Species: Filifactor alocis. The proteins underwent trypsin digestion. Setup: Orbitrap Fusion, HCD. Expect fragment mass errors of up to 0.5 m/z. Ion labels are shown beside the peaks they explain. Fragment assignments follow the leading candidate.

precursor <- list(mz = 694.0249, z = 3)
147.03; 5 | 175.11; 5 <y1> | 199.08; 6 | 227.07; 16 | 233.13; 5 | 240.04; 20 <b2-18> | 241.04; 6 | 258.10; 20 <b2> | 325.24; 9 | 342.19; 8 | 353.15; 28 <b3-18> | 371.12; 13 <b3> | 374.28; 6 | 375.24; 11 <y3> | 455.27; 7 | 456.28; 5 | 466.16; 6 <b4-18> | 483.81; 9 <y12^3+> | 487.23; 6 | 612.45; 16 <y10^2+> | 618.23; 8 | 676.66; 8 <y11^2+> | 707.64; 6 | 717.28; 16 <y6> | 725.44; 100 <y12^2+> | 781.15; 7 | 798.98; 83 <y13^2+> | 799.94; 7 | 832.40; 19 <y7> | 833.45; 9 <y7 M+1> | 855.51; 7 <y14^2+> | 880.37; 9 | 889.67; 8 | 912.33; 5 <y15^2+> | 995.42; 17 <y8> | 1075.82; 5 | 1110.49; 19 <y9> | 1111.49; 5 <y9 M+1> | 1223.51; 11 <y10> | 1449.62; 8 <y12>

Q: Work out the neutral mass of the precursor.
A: With 1.00728 as the proton mass, (m/z − 1.00728) × 3 = 2079.053 Da.

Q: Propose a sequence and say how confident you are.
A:
1. EQLIFPEIDYDKVDTVR (99%)